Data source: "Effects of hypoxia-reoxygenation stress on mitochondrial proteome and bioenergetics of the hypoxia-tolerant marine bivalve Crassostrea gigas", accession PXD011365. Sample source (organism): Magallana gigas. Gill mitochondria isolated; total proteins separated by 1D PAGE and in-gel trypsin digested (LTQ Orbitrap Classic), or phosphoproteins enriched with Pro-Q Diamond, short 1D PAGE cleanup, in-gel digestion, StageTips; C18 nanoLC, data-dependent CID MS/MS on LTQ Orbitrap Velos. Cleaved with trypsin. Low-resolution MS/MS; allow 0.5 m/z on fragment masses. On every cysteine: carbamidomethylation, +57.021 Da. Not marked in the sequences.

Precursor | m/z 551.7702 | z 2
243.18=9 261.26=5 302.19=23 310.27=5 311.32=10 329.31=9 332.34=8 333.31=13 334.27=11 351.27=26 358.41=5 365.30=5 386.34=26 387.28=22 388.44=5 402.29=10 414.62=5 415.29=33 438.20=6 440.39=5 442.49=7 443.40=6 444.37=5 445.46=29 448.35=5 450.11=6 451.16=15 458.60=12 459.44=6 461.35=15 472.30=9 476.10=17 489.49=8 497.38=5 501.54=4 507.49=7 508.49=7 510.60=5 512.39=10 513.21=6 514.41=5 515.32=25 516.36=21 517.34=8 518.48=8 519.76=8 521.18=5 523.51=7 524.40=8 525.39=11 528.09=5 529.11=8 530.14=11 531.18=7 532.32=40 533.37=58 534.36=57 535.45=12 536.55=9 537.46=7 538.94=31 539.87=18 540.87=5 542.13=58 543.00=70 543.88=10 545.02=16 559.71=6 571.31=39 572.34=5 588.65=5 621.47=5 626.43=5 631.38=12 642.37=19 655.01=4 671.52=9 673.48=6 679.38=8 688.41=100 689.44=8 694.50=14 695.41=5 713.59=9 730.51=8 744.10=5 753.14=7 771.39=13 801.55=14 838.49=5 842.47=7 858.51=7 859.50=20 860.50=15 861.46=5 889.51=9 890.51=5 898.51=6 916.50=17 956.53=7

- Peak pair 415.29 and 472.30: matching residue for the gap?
  The interval measures 57.01 and matches glycine (G), residue mass 57.02.

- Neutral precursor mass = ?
  A neutral mass of 1101.526 Da follows from (m/z − 1.00728) × 2.

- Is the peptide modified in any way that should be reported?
  No.

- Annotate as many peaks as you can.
  y(2) = 261.26 | y(3) = 332.34 | y(4) = 461.35 | y(5) = 532.32 | y(6) = 631.38 | y(7) = 688.41 | y(8) = 801.55 | y(9) = 916.50 | b(3) = 302.19 | b(4) = 415.29 | b(5) = 472.30 | b(6) = 571.31 | b(7) = 642.37 | b(8) = 771.39 | b(9) = 842.47 | b(10) = 956.53 | y(2)-18 = 243.18 | y(5)-17 = 515.32 | y(9)-18 = 898.51 | p-18^2 = 543.00 | b(6) 13C = 572.34 | y(7) 13C = 689.44

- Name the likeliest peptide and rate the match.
  DADIGVAEANK
Reliability: firm

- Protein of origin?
  Flotillin-2 (CGI_10024320, K1QGA2), residues 206 to 216; the same sequence is also encoded elsewhere (other genes: 3).

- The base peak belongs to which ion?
  The ion at m/z 688.41 is y(7), corresponding to the last 7 residues (GVAEANK), charge 1+.